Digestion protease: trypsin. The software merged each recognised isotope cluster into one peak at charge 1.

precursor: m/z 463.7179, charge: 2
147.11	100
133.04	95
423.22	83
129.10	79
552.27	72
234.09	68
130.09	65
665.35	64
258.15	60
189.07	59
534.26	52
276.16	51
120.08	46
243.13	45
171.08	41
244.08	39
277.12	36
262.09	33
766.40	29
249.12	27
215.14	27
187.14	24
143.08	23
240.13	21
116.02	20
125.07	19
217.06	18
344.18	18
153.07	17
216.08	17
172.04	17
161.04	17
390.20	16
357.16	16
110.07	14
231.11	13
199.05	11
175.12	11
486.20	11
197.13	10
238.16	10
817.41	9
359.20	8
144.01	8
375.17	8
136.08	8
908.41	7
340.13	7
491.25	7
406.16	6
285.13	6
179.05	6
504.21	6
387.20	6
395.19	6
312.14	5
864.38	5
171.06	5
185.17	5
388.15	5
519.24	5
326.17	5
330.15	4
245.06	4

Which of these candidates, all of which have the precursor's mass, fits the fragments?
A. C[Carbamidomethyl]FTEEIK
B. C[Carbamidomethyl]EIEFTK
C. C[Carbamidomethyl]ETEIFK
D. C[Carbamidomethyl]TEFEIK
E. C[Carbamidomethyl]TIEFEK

Selected: E, C[Carbamidomethyl]TIEFEK. How many b and y ions match? 2 for A, 2 for B, 2 for C, 4 for D and 9 for E.

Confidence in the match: confident, 99%
Assignments: 120.08 imm. F, 129.10 y1-H2O, 130.09 y1-NH3, 133.04 a1, 147.11 y1, 187.14 TI-CO internal, 197.13 TI-H2O internal, 215.14 TI internal, 234.09 a2, 243.13 IE internal, 244.08 b2-H2O, 249.12 EF-CO internal, 258.15 y2-H2O, 262.09 b2, 276.16 y2, 277.12 EF internal, 326.17 TIE-H2O internal, 344.18 TIE internal, 357.16 b3-H2O, 375.17 b3, 388.15 EFE-H2O internal, 390.20 IEF internal, 406.16 EFE internal, 423.22 y3, 486.20 b4-H2O, 491.25 TIEF internal, 504.21 b4, 519.24 IEFE internal, 534.26 y4-H2O, 552.27 y4, 665.35 y5, 766.40 y6